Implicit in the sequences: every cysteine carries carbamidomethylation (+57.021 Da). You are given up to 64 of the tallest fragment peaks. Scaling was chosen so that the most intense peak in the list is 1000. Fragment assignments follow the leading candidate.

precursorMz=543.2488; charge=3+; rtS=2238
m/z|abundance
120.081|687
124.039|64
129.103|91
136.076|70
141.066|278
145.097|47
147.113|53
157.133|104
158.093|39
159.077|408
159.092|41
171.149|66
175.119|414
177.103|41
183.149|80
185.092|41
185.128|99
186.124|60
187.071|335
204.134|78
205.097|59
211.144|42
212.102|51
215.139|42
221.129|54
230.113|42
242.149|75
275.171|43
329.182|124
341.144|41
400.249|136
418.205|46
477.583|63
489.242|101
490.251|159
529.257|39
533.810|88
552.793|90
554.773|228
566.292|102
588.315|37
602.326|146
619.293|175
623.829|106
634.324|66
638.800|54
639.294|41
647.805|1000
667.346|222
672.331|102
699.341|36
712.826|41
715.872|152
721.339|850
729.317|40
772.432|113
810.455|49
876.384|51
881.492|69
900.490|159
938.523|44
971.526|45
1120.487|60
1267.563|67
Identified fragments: 175.12 [y1+ +R], 566.29 [y4+ +LYD], 490.25 [y8++], 554.77 [y9++ +E], 619.29 [y10++ +E], 647.81 [y11++ +G], 721.34 [y12++ +F], 187.07 [b2+ +GE], 158.09 [y1-NH3+], 638.80 [y11-H2O++], 639.29 [y11-NH3++], 712.83 [y12-NH3++], 159.08 [a2+], 177.10 [internal FG-CO], 205.10 [internal FG], 120.08 [imm F], 136.08 [imm Y]
Possible identities:
1) GEFGEEAARDLYDR (high, 99%)
Mods: none; Molecular formula: C69H102N20O26; Calculated monoisotopic mass: 1626.7274 Da; Error: -1.7 ppm; Intensity explained: 56%; Backbone bonds with an ion: 7 of 13; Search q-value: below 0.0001; Organism: Frankia alni; Order not fixed by the main ion series: G1-E2, A7-D10, L11-D13
Probably co-isolated: LAGAGLLAGGER (2+, m/z 542.81): 185.13 [b2+], 242.15 [b3+], 418.21 [y4+], 489.24 [y5+], 602.33 [y6+], 772.43 [y8+], 900.49 [y10+], 971.53 [y11+]

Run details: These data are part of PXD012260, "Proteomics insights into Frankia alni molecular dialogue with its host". The sample was taken from Frankia alni ACN14a. The protease used was trypsin. Which instrument? Q Exactive.